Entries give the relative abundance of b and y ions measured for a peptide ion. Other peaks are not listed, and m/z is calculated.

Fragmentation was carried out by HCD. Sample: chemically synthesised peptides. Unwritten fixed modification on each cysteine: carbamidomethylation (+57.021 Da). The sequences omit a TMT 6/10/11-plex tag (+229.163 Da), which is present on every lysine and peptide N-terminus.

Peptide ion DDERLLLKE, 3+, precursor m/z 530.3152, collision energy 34
148.060  1 <y1>
345.197  6 <b1>
373.188  9 <b4(2+)>
429.730  2 <b5(2+)>
460.224  61 <b2>
486.272  2 <b6(2+)>
500.839  13 <y6(2+)>
505.318  12 <y2>
542.814  2 <b7(2+)>
565.361  100 <y7(2+)>
589.267  4 <b3>
618.402  11 <y3>
622.874  7 <y8(2+)>
731.486  6 <y4>
844.570  5 <y5>

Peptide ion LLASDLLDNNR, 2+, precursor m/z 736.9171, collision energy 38
175.119  24 <y1>
289.162  8 <y2>
343.254  64 <b1>
403.205  100 <y3>
456.338  37 <b2>
518.232  9 <y4>
527.375  24 <b3>
614.407  9 <b4>
631.316  5 <y5>
729.434  78 <b5>
744.400  53 <y6>
842.518  32 <b6>
859.427  5 <y7>
946.459  12 <y8>
955.603  8 <b7>
1017.496  23 <y9>
1070.630  25 <b8>
1130.580  28 <y10>
1184.672  4 <b9>
1298.715  8 <b10>

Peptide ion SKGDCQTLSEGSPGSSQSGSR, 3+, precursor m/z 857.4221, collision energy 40
175.119  24 <y1>
262.151  2 <y2>
317.202  7 <b1>
319.172  9 <y3>
337.734  5 <b2(2+)>
366.244  2 <b3(2+)>
406.204  15 <y4>
423.758  100 <b4(2+)>
431.704  14 <y9(2+)>
503.773  24 <b5(2+)>
534.263  9 <y5>
567.802  85 <b6(2+)>
618.326  72 <b7(2+)>
621.295  10 <y6>
674.868  26 <b8(2+)>
708.327  12 <y7>
718.384  17 <b9(2+)>
765.349  28 <y8>
782.906  8 <b10(2+)>
811.416  12 <b11(2+)>
846.509  15 <b4>
854.932  6 <b12(2+)>
862.401  75 <y9>
949.433  19 <y10>
1006.455  64 <y11>
1134.598  10 <b6>
1135.497  18 <y12>
1198.574  5 <b20(2+)>
1222.529  51 <y13>
1235.645  4 <b7>
1335.614  21 <y14>
1348.729  2 <b8>
1436.661  7 <y15>
1724.750  4 <y17>

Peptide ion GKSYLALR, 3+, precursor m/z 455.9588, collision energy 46
175.119  100 <y1>
287.192  7 <b1>
288.203  7 <y2>
322.728  5 <b2(2+)>
359.240  11 <y3>
366.244  34 <b3(2+)>
447.776  68 <b4(2+)>
472.324  9 <y4>
504.318  21 <b5(2+)>
539.837  3 <b6(2+)>
540.342  3 <y7(2+)>
635.388  7 <y5>
722.420  12 <y6>
731.482  2 <b3>
894.545  5 <b4>
1007.629  2 <b5>

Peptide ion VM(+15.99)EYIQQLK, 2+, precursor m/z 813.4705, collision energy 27
329.239  73 <b1>
376.276  100 <y1>
476.274  14 <b2>
489.360  35 <y2>
605.317  26 <b3>
617.418  31 <y3>
649.355  6 <y8(2+)>
745.477  49 <y4>
768.380  24 <b4>
858.561  27 <y5>
881.464  26 <b5>
1009.523  13 <b6>
1021.624  28 <y6>
1137.581  18 <b7>
1150.667  12 <y7>
1250.665  17 <b8>

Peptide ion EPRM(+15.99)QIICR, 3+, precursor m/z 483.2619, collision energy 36
175.119  26 <y1>
224.620  2 <y3(2+)>
306.687  17 <b3(2+)>
335.150  11 <y2>
359.213  100 <b1>
380.205  2 <b4(2+)>
444.234  6 <b5(2+)>
448.234  33 <y3>
500.776  6 <b6(2+)>
545.286  22 <y8(2+)>
557.318  6 <b7(2+)>
561.318  22 <y4>
637.333  2 <b8(2+)>
689.376  17 <y5>
836.412  2 <y6>

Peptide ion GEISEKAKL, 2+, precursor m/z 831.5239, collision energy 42
287.192  25 <b1>
416.234  100 <b2>
459.331  12 <y4(2+)>
489.360  34 <y2>
523.852  2 <y5(2+)>
529.318  31 <b3>
551.829  10 <b6(2+)>
560.397  29 <y3>
567.368  7 <y6(2+)>
587.348  5 <b7(2+)>
616.350  24 <b4>
623.910  5 <y7(2+)>
688.432  2 <y8(2+)>
745.393  29 <b5>
765.977  13 <b8(2+)>
917.655  17 <y4>
1046.697  6 <y5>
1102.651  22 <b6>
1133.729  18 <y6>
1173.688  15 <b7>
1246.813  7 <y7>
1375.856  9 <y8>

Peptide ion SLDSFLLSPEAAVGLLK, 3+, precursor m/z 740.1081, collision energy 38
245.184  1 <y2(2+)>
317.202  2 <b1>
376.276  88 <y1>
430.286  3 <b2>
489.360  72 <y2>
545.313  14 <b3>
563.855  2 <y9(2+)>
602.444  30 <y3>
632.345  14 <b4>
659.465  100 <y4>
758.534  31 <y5>
779.414  57 <b5>
829.571  16 <y6>
892.498  67 <b6>
900.608  7 <y7>
1005.582  43 <b7>
1029.651  3 <y8>
1092.614  49 <b8>
1126.703  11 <y9>
1213.735  2 <y10>
1318.709  2 <b10>

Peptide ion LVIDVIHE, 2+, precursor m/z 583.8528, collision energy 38
285.119  72 <y2>
343.254  13 <b1>
398.203  4 <y3>
442.323  17 <b2>
497.272  2 <y4>
510.326  3 <b7(2+)>
555.407  9 <b3>
670.434  100 <b4>
769.502  63 <b5>
882.586  26 <b6>

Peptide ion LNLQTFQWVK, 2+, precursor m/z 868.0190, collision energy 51
343.254  69 <b1>
376.276  30 <y1>
457.297  100 <b2>
475.344  13 <y2>
570.381  28 <b3>
661.423  5 <y3>
698.440  28 <b4>
799.488  9 <b5>
946.556  3 <b6>

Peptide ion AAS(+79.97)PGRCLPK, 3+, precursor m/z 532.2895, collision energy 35
237.168  3 <y2(2+)>
301.207  3 <b1>
372.244  3 <b2>
376.276  8 <y1>
425.213  4 <b6(2+)>
451.776  3 <y5(2+)>
473.328  24 <y2>
480.287  2 <y6(2+)>
505.228  1 <b7(2+)>
528.813  100 <y7(2+)>
561.770  1 <b8(2+)>
586.413  2 <y3>
746.443  4 <y4>